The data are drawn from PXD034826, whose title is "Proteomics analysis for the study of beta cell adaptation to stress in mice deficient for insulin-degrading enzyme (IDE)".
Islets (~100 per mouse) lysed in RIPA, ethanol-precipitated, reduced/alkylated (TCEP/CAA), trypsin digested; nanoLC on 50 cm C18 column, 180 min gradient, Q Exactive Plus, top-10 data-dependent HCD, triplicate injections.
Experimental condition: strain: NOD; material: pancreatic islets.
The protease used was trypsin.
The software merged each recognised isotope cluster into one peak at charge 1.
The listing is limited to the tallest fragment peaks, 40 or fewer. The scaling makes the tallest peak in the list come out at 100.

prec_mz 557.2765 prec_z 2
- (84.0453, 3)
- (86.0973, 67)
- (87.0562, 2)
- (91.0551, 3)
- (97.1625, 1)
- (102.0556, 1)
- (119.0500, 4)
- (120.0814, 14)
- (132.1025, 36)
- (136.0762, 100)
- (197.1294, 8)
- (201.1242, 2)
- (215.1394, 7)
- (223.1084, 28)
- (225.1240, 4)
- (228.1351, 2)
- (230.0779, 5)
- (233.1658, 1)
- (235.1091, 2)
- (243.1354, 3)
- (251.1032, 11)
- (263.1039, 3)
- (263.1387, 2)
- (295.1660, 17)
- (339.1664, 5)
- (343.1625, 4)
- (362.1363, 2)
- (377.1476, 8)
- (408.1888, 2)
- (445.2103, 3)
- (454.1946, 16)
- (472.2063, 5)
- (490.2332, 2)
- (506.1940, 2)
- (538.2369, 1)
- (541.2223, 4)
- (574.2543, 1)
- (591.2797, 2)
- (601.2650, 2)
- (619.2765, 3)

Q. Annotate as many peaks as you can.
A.
84.0453 → imm. E-H2O
86.0973 → imm. L/I
87.0562 → imm. N
102.0556 → a1
120.0814 → imm. F
132.1025 → y1
136.0762 → imm. Y
201.1242 → int. IS
215.1394 → a2
223.1084 → int. SY-CO
225.1240 → b2-H2O
228.1351 → int. LN
230.0779 → int. ND
235.1091 → int. DF-CO
243.1354 → b2
251.1032 → int. SY
263.1039 → int. DF
295.1660 → y2
339.1664 → b3-H2O
343.1625 → int. LND
377.1476 → int. NDF
454.1946 → b4-H2O
472.2063 → b4
490.2332 → int. LNDF
591.2797 → a5
601.2650 → b5-H2O
619.2765 → b5

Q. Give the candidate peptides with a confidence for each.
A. ELNDFISYL
Certainty: 99%

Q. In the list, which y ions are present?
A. y1 and y2.

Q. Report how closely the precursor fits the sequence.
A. Theoretical m/z = 557.2768, thus error = -0.5 ppm.